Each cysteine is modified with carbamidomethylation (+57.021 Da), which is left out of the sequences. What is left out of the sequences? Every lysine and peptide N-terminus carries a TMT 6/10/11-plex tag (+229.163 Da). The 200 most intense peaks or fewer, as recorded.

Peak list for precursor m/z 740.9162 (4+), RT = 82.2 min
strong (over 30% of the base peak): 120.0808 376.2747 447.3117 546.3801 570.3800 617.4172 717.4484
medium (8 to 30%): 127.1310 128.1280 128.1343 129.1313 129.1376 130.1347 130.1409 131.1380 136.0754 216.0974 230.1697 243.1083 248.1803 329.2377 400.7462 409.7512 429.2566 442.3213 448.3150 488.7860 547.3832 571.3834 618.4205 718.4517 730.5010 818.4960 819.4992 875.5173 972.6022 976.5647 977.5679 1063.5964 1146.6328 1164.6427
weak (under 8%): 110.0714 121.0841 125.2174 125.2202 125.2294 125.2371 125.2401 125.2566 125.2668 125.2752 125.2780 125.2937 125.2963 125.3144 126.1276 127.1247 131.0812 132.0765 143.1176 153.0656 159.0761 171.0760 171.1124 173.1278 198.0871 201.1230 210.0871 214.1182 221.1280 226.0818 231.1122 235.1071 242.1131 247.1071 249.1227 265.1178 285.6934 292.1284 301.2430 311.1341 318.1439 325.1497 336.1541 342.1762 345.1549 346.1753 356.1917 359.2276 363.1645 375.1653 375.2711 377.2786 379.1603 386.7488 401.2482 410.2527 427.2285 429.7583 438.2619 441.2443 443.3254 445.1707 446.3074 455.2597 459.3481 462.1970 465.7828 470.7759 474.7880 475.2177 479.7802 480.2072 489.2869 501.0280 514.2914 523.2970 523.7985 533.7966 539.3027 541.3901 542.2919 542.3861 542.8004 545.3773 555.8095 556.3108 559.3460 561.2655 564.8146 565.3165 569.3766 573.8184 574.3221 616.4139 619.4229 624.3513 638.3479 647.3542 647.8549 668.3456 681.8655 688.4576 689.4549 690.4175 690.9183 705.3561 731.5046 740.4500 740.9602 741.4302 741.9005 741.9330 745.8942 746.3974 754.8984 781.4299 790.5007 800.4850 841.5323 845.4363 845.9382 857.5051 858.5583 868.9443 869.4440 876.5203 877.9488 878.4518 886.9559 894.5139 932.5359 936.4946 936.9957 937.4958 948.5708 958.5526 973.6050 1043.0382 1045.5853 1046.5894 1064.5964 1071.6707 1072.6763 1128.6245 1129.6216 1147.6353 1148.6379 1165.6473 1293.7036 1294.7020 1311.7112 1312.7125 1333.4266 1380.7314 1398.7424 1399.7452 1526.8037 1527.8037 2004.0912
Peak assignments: 376.2747 y(1), 447.3117 y(2), 546.3801 y(3), 617.4172 y(4), 730.5010 y(5), 858.5583 y(6), 972.6022 y(7), 1071.6707 y(8), 329.2377 b(1), 442.3213 b(2), 570.3800 b(3), 717.4484 b(4), 818.4960 b(5), 875.5173 b(6), 976.5647 b(7), 1063.5964 b(8), 1164.6427 b(9), 1311.7112 b(10), 1398.7424 b(11), 1526.8037 b(12), 841.5323 y(6)-NH3, 800.4850 b(5)-H2O, 857.5051 b(6)-H2O, 958.5526 b(7)-H2O, 1045.5853 b(8)-H2O, 1146.6328 b(9)-H2O, 1293.7036 b(10)-H2O, 1380.7314 b(11)-H2O, 301.2430 a(1), 542.3861 a(3), 689.4549 a(4), 790.5007 a(5), 948.5708 a(7), 131.0812 internal TG-CO, 143.1176 internal AV-CO, 159.0761 internal TG, 171.1124 internal AV, 173.1278 internal TV-CO, 198.0871 internal SQ-H2O, 201.1230 internal TV, 214.1182 internal VN, 216.0974 internal SQ, 221.1280 internal FT-CO, 231.1122 internal FT-H2O, 235.1071 internal FS, 243.1083 internal NQ, 247.1071 internal YT-H2O, 249.1227 internal FT, 265.1178 internal YT, 292.1284 internal QY, 318.1439 internal STF-H2O, 336.1541 internal STF, 342.1762 internal VNQ, 345.1549 internal FSQ-H2O, 356.1917 internal NQI, 363.1645 internal FSQ, 379.1603 internal SQY, 427.2285 internal NQIA, 441.2443 internal VVNQ, 455.2597 internal VNQI, 480.2072 internal SQYT, 120.0808 imm(F), 136.0754 imm(Y), 230.1697 intact tag, 126.1276 reporter ion, 127.1247 reporter ion, 127.1310 reporter ion, 128.1280 reporter ion, 128.1343 reporter ion, 129.1313 reporter ion, 129.1376 reporter ion, 130.1347 reporter ion, 130.1409 reporter ion, 131.1380 reporter ion, 121.0841 imm(F) M+1, 377.2786 y(1) M+1, 443.3254 b(2) M+1, 448.3150 y(2) M+1, 547.3832 y(3) M+1, 571.3834 b(3) M+1, 618.4205 y(4) M+1, 619.4229 y(4) M+2, 718.4517 b(4) M+1, 731.5046 y(5) M+1, 819.4992 b(5) M+1, 876.5203 b(6) M+1, 973.6050 y(7) M+1, 977.5679 b(7) M+1, 1046.5894 b(8)-H2O M+1, 1064.5964 b(8) M+1, 1072.6763 y(8) M+1, 1147.6353 b(9)-H2O M+1, 1148.6379 b(9)-H2O M+2, 1165.6473 b(9) M+1, 1294.7020 b(10)-H2O M+1, 1312.7125 b(10) M+1, 1399.7452 b(11) M+1, 1527.8037 b(12) M+1
Likeliest peptide: VLQFTGTSTFSQYTVVNQIAVAK, probability 99%
Modified residues: only the fixed ones
Molecular formula: C130[13C]8H220N30[15N]2O39
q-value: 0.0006

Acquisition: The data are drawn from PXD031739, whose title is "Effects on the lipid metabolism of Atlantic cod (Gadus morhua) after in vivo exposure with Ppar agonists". The sample originates from Gadus morhua. Sample details: material: liver. The proteins underwent trypsin digestion. Peptides were fragmented with HCD and the spectra were recorded on Q Exactive.